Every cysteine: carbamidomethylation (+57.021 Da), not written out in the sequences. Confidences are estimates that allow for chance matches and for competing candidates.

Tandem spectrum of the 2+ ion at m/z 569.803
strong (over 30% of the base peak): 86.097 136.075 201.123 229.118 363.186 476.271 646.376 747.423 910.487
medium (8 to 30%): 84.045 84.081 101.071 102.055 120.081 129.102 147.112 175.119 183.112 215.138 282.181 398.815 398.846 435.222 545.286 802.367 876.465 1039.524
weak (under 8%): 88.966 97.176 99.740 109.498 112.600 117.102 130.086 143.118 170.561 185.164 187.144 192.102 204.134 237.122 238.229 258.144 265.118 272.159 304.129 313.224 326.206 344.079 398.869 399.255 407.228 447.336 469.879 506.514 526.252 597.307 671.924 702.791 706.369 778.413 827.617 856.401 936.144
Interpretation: VEYTGIISEK
Assignment confidence: high, 99%
Molecular formula: C51H83N11O18 | Intensity explained: 71% | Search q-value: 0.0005 | Source protein: Aminopeptidase (A0A3Q0KJ48) | Residues: 95-104 | Residues whose order the peaks leave open: G5-I6, S8-E9
Peak annotations:
147.112	y1
363.186	y3
476.271	y4
646.376	y6
747.423	y7
910.487	y8
1039.524	y9
229.118	b2
129.102	y1-H2O
130.086	y1-NH3
258.144	y2-H2O
201.123	a2
237.122	int YT-CO
265.118	int YT
272.159	int TGI
435.222	int YTGI
84.045	imm(E-H2O)
84.081	imm(K-NH3)
86.097	imm(L/I)
102.055	imm(E)
136.075	imm(Y)

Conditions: The specimen is from Schistosoma mansoni. Conditions of this sample: material: esophageal fragment of adult worm; time: adult, 45 days after mouse infection. Digestion was done with trypsin. Measurements were performed with Q Exactive HF as the instrument.